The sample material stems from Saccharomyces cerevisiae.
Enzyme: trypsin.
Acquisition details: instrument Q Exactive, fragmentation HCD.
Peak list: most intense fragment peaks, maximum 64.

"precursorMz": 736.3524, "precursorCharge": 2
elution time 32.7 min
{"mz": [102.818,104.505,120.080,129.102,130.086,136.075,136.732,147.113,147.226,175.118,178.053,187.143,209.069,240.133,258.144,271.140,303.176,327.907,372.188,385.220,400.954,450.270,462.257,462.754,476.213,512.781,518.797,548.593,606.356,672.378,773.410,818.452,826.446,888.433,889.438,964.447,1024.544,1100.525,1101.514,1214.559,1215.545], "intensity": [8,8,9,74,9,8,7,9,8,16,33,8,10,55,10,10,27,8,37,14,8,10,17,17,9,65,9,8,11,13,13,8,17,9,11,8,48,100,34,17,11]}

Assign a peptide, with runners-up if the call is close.
EKNPDDEVIEQR (prob. 0.99)

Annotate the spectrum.
y1 175.118
b2-H2O 240.133
b2 258.144
y2 303.176
b3 372.188
y6 773.410
y7 888.433
y9 1100.525
y10 1214.559